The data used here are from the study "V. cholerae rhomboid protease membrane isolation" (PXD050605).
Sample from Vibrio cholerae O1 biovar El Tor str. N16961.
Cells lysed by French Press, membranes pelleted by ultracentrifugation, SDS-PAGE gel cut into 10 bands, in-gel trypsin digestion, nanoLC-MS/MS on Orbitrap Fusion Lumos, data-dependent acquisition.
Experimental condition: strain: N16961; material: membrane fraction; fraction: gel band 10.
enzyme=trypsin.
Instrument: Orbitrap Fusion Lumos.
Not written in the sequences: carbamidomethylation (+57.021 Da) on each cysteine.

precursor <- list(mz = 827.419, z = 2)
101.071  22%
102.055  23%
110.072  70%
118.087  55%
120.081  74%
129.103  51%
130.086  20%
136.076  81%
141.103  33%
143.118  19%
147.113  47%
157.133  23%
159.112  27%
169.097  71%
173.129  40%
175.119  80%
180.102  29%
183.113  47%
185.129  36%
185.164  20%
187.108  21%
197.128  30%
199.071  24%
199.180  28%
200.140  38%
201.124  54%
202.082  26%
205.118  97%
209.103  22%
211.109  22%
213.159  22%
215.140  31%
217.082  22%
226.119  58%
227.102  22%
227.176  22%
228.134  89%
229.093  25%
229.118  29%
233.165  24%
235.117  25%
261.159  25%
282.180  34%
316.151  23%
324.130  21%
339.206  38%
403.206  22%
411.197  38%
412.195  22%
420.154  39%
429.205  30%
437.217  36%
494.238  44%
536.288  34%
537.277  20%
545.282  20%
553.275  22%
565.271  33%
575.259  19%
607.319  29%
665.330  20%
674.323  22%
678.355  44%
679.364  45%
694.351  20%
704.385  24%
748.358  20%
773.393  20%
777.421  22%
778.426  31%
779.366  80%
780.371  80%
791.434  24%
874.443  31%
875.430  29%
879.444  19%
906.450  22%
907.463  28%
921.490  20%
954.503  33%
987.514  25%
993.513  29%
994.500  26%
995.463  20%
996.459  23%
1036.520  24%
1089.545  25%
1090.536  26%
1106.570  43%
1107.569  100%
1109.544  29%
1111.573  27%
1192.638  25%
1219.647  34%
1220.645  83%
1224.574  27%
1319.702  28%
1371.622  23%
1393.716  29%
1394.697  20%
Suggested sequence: IM(+15.99)SFTALTVVGDGNGR (prob. 0.90)
Modifications: oxidation on M2 | Molecular formula: C70H116N20O24S | Calculated mass: 1652.8192 Da | Explained intensity: 11% | Bond coverage: 8 of 15 | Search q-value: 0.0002 | Protein: Small ribosomal subunit protein uS5 (rpsE, Q9KP01) | Taxon: Vibrio cholerae
Explained peaks: 120.081 is imm(F) | 175.119 is y1 | 197.128 is b2-CH4SO | 403.206 is y4 | 429.205 is y9-NH3^2+ | 575.259 is y6 | 674.323 is y7 | 773.393 is y8 | 874.443 is y9 | 987.514 is y10 | 1393.716 is y14